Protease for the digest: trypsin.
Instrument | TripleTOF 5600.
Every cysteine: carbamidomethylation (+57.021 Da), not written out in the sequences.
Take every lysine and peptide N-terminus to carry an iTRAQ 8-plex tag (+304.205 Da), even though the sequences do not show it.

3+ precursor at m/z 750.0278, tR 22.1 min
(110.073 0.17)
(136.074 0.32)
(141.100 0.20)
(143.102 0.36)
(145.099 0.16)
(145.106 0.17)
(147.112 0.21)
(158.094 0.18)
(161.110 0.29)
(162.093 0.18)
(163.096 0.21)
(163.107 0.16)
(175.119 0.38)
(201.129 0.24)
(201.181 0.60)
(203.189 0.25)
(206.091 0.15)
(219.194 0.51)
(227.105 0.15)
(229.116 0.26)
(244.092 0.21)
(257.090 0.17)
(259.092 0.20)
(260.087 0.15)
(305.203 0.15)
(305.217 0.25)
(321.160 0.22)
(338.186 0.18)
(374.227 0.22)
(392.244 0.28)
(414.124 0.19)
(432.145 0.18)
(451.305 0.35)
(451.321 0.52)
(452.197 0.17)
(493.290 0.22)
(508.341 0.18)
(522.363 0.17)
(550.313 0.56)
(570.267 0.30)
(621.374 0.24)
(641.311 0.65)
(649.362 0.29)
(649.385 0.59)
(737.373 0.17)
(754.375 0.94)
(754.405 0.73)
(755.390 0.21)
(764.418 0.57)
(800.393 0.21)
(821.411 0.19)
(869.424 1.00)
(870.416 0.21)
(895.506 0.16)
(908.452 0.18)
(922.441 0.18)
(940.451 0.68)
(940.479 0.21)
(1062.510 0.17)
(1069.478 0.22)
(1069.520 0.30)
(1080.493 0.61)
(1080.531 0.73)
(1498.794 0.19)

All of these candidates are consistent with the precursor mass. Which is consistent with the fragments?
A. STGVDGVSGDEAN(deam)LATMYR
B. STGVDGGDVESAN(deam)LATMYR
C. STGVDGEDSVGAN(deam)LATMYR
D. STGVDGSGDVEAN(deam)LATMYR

Choice D, STGVDGSGDVEAN(deam)LATMYR. b and y ion matches: 14 for A, 13 for B, 13 for C and 16 for D.

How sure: 0.98
Assignments: 136.074 = Y immonium; 158.094 = y1-NH3; 175.119 = y1; 229.116 = int(VE); 260.087 = int(DGS); 321.160 = y5^2; 338.186 = y2; 392.244 = b1; 452.197 = y3-NH3; 493.290 = b2; 550.313 = b3; 570.267 = y4; 641.311 = y5; 649.385 = b4; 737.373 = y6-NH3; 754.405 = y6; 764.418 = b5; 869.424 = y7; 908.452 = b7; 922.441 = y8-H2O; 940.451 = y8; 1062.510 = b9-H2O; 1069.478 = y9; 1080.493 = b9